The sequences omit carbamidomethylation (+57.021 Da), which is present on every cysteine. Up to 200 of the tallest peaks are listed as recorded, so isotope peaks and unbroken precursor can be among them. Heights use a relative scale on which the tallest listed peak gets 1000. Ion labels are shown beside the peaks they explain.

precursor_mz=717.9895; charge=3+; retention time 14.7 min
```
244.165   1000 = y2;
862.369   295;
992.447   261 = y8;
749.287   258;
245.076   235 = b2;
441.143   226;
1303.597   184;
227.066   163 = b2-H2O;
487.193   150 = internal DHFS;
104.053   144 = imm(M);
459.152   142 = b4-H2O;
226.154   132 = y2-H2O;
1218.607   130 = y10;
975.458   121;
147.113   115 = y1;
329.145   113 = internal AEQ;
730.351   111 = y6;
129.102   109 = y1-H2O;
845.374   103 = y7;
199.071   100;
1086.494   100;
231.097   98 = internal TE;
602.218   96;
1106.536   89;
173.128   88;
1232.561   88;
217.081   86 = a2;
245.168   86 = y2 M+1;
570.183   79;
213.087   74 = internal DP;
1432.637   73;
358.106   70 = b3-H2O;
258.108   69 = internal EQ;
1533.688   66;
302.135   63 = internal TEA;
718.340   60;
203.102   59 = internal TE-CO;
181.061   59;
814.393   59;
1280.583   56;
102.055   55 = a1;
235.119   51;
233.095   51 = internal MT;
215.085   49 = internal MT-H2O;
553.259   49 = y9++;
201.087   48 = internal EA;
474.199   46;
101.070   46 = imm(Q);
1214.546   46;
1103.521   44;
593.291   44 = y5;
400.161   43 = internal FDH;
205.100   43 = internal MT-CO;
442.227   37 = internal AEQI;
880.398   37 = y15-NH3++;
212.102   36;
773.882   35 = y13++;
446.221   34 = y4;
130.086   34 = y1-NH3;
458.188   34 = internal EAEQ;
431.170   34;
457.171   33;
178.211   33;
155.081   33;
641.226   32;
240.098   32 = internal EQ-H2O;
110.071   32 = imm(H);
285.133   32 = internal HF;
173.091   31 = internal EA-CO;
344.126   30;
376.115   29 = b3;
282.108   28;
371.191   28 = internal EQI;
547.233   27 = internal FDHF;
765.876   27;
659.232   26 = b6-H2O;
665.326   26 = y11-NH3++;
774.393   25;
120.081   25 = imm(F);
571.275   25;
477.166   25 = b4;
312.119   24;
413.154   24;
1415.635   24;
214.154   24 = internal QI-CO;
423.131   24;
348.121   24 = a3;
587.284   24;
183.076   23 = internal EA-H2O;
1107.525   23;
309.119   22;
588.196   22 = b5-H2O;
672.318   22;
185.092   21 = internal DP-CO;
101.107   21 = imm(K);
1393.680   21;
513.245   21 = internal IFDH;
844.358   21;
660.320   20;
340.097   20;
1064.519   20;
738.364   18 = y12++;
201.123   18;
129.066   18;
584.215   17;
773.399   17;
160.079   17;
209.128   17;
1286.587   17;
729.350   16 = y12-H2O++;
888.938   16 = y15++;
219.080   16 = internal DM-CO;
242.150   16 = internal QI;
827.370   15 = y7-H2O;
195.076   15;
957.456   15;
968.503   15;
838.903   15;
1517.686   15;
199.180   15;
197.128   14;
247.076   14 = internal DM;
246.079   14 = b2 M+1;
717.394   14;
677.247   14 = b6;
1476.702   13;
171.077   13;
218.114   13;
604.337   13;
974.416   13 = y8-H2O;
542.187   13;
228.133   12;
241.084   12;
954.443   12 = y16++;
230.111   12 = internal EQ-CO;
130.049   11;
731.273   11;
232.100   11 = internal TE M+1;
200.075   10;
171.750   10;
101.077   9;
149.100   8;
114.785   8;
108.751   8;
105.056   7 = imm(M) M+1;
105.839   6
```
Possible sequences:
- EDMTEAEQIIFDHFSDPK (prob. 99%)
Elemental formula: C94H138N22O34S; Calculated monoisotopic mass: 2150.9467 Da; Explained intensity: 59%; Bonds covered: 14 of 17; Measured neutral mass: 2150.947 Da

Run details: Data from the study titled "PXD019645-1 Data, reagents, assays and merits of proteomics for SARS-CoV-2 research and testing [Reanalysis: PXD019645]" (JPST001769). The sample was digested using trypsin. Instrument: Orbitrap Fusion Lumos.